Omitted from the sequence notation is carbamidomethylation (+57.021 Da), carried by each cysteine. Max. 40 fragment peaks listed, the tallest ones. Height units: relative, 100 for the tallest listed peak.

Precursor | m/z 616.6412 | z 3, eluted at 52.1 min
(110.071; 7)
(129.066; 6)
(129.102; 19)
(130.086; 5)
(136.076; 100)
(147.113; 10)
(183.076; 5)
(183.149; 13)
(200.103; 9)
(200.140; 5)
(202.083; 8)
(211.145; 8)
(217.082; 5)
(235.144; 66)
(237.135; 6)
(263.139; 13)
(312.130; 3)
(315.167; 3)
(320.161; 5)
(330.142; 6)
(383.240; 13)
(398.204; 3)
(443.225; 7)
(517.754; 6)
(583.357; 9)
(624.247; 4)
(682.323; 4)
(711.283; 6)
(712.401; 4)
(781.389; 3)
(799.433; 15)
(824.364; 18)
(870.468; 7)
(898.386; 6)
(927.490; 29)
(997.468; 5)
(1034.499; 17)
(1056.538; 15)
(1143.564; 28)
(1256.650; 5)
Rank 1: YVGASNLSEGASESLHVK (prob. 0.99)
Mods: none; Molecular formula: C79H126N22O29; Theoretical neutral mass: 1846.9061 Da; Precursor mass error: -2.3 ppm; Matched intensity: 76%; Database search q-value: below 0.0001; Order not fixed by the main ion series: Y1-V2, A4-N6, S14-L15, H16-V17
Fragment ions: 147.113 y1, 383.240 y3, 583.357 y5, 712.401 y6, 799.433 y7, 870.468 y8, 927.490 y9, 1056.538 y10, 1143.564 y11, 1256.650 y12, 263.139 b2, 320.161 b3, 129.102 y1-H2O, 130.086 y1-NH3, 235.144 a2, 129.066 GA internal, 202.083 SN internal, 217.082 SE internal, 237.135 HV internal, 315.167 SNL internal, 330.142 GASN internal, 110.071 H immonium, 136.076 Y immonium

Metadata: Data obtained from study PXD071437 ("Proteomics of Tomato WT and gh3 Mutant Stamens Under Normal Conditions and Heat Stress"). The analysed material came from Solanum lycopersicum. Sample details: strain: Micro-Tom; material: stamens from 10 mm floral buds. Protein cleavage by trypsin. Instrument for these spectra: Q Exactive.